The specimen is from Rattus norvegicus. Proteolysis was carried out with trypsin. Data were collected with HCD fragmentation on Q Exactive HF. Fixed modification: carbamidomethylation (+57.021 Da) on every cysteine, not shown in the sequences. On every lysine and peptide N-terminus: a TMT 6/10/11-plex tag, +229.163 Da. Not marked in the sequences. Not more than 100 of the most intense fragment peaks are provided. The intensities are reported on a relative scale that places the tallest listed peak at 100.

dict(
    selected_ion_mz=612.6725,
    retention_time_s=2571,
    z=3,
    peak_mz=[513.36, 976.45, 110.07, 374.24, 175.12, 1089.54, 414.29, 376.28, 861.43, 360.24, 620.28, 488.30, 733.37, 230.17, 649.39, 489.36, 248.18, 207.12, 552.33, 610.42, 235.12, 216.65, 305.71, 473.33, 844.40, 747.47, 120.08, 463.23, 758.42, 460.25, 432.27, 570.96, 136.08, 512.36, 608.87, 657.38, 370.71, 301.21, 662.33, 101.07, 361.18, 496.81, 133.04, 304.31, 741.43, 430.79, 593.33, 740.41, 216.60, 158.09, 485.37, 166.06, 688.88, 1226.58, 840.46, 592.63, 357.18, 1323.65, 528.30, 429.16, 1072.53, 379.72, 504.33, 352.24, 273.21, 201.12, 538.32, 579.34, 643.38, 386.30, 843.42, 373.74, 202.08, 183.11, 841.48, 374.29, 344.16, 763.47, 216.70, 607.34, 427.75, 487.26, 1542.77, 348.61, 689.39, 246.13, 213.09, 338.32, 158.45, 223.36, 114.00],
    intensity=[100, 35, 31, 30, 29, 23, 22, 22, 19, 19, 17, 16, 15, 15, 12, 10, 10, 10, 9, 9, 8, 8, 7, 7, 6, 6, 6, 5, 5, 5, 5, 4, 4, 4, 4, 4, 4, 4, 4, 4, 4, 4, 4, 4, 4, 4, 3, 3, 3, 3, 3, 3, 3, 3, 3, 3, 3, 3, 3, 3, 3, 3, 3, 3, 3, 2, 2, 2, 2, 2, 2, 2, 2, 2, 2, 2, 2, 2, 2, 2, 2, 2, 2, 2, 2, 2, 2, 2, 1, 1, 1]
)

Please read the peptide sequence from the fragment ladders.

From precursor m/z 612.6725 and charge 3+, the neutral mass comes to 1834.996 Da.

Here is the y series, read from the C-terminus and starting from water plus a proton (19.018):
y1 175.12: +156.10 = R
y ion 361.18: +186.06 = a gap that could be W, or A + D, or E + G
y ion 460.25: +99.07 = V
y ion 620.28: +160.03 = C(+57.02)
y ion 733.37: +113.09 = L/I
y ion 861.43: +128.06 = Q
y ion 976.45: +115.02 = D
y ion 1089.54: +113.09 = L/I
y ion 1323.65: +234.11 = a gap that could be A + Y, or F + S, or H + P
From the final y ion to the whole peptide (MH+): 512.35 = residues left unassigned

b fragments, read from the N-terminus, starting with one proton (1.007):
b1 301.21: +300.20 = A with the terminal +229.16
b2 414.29: +113.08 = L/I
b3 513.36: +99.07 = V
b4 610.42: +97.06 = P
b5 747.47: +137.05 = H

Putting the steps together: ALVPHLDQLCV<186.06>R. This is not a full sequence. L is written for L/I.

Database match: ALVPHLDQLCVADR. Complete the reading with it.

Gap 186.06 -> AD (186.064)
Whole peptide: calculated 1834.993 Da, measured 1834.996.

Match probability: 99%
Ions assigned: y1 +R at 175.12, y3 +AD at 361.18, y4 +V at 460.25, y5 +C at 620.28, y6 +L at 733.37, y7 +Q at 861.43, y8 +D at 976.45, y9 +L at 1089.54, y11 +PH at 1323.65, y11(2+) at 662.33, b1 +A at 301.21, b2 +L at 414.29, b3 +V at 513.36, b4 +P at 610.42, b5 +H at 747.47, b5(2+) at 374.24, b6(2+) +L at 430.79, b7(2+) +D at 488.30, b8(2+) +Q at 552.33, b9(2+) +L at 608.87, b10(2+) +C at 688.88, y1-17 at 158.09, y3-17 at 344.16, y7-18 at 843.42, y7-17 at 844.40, a1 at 273.21, a2 at 386.30, a3 at 485.37, internal PH-28 at 207.12, internal PH at 235.12, internal LDQ at 357.18, internal PHLD at 463.23, immonium Q at 101.07, immonium H at 110.07, immonium C(cam) at 133.04, intact tag at 230.17